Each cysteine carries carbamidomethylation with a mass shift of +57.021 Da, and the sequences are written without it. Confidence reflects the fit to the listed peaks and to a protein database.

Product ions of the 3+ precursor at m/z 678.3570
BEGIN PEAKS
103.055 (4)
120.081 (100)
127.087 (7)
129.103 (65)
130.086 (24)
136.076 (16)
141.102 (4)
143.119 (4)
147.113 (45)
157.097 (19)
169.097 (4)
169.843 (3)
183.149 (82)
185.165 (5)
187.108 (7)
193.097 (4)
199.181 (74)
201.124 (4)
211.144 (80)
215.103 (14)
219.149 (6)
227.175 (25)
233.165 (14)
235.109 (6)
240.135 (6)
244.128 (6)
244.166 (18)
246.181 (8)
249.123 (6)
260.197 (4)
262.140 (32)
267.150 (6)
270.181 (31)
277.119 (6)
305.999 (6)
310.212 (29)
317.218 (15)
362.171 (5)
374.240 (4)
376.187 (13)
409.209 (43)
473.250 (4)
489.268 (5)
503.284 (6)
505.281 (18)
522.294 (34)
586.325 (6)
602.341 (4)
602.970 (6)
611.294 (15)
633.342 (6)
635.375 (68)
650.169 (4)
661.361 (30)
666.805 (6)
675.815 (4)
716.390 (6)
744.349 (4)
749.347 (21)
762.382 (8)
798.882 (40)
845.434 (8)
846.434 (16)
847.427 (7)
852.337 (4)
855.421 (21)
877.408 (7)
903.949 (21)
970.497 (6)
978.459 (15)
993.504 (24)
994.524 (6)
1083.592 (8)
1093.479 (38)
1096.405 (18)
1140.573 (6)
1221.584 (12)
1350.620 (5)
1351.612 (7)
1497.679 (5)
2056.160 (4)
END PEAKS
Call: LLPLVFEKDTDEQGMAVK
Certainty: confident
Modifications: none
Formula: C91H149N21O29S
Theoretical neutral mass: 2032.0551 Da
Mass error: -2.9 ppm
Matched intensity: 48%
Bonds covered: 15 of 17
Source protein: ATP synthase gamma chain (atpG, Q180W7)
Position in protein: 184-201
Precursor neutral mass: 2032.049 Da
Stretches of unproven order: G14-M15
Marked peaks:
- y1, 147.113
- y2, 246.181
- y3, 317.218
- y5, 505.281
- y6, 633.342
- y7, 762.382
- y8, 877.408
- y9, 978.459
- y10, 1093.479
- y11, 1221.584
- y11^2, 611.294
- y12, 1350.620
- y12^2, 675.815
- y13, 1497.679
- y13^2, 749.347
- y14^2, 798.882
- y15^2, 855.421
- y16^2, 903.949
- y16^3, 602.970
- b2, 227.175
- y1-H2O, 129.103
- y1-NH3, 130.086
- y12-H2O^2, 666.805
- a2, 199.181
- int. PLV, 310.212
- int. VFE, 376.187
- int. LVFE, 489.268
- int. PLVFE, 586.325
- immonium F, 120.081
- y12+i, 1351.612

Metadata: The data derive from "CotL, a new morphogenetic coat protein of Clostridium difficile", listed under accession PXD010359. Taxon: Clostridioides difficile 630. Recorded for this sample: strain: 630; material: spores; extract: total spore proteins, urea 8 M. Proteolytic enzyme: trypsin. Fragmentation was carried out by HCD, with Q Exactive HF as the instrument.